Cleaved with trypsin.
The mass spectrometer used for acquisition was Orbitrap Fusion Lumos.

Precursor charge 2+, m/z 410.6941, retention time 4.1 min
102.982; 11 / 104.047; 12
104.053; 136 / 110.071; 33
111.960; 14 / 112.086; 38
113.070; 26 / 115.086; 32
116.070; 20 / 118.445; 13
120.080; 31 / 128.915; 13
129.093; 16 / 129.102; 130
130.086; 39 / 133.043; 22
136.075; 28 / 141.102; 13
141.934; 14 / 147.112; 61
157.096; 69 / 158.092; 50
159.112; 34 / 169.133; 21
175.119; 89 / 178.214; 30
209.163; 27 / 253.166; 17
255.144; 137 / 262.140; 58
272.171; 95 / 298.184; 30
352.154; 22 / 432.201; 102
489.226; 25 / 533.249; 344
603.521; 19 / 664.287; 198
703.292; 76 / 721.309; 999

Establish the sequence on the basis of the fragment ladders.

With m/z 410.6941 and charge 2+, the precursor has a neutral mass of 819.374 Da.

Beginning at water plus a proton (19.018), read the y ions from the C-terminus:
y1 175.119: +156.101 = R
y2 272.171: +97.052 = P
y3 432.201: +160.030 = C(+57.02)
y4 533.249: +101.048 = T
y5 664.287: +131.038 = M
y6 721.309: +57.022 = G
From the final y ion to the full peptide (MH+): 99.07 = V

The peptide comes out as VGMTC[+57.0215]PR, calculated mass 819.373 Da.

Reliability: 99%
Fragment ions: y(6) at 721.309 | y(4) at 533.249 | y(5) at 664.287 | y(2)-NH3 at 255.144 | Imm-M at 104.053 | a(2) at 129.102 | y(3) at 432.201 | y(2) at 272.171 | y(1) at 175.119 | y(6)-H2O at 703.292 | b(2) at 157.096 | y(1)-NH3 at 158.092 | Imm-R-NH3 at 112.086 | y(6)-H2O(2+) at 352.154 | Imm-C(cam) at 133.043